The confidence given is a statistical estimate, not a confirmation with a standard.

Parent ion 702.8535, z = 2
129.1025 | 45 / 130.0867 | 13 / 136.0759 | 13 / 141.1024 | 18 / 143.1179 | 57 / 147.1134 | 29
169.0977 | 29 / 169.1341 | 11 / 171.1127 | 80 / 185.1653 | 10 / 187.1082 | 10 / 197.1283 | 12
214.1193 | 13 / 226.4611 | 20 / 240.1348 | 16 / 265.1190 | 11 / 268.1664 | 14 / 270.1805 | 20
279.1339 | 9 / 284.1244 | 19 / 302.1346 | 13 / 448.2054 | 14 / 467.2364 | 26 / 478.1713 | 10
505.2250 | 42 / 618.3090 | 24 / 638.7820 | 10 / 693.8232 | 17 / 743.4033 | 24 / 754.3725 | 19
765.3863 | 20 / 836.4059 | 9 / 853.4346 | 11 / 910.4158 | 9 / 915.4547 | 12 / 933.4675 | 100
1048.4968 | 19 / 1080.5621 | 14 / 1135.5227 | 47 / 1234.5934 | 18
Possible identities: {"AVVSDPAFIGDGEK": 0.99}
Mods: none
Elemental formula: C62H97N15O22
Monoisotopic mass: 1403.6933 Da
Residues the ladder does not order: A1-V2, D11-E13
Annotation: 147.1134 is y1+, 448.2054 is y4+, 505.2250 is y5+, 618.3090 is y6+, 765.3863 is y7+, 836.4059 is y8+, 933.4675 is y9+, 467.2364 is y9++, 1048.4968 is y10+, 1135.5227 is y11+, 1234.5934 is y12+, 171.1127 is b2+, 270.1805 is b3+, 129.1025 is y1-H2O+, 130.0867 is y1-NH3+, 915.4547 is y9-H2O+, 143.1179 is a2+, 141.1024 is internal PA-CO, 169.0977 is internal PA, 187.1082 is internal VS, 284.1244 is internal DPA, 302.1346 is internal VSD

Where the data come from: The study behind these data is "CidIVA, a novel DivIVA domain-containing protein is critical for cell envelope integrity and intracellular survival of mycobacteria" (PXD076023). The protease here was trypsin. Fragment spectra were generated by HCD and measured on orbitrap.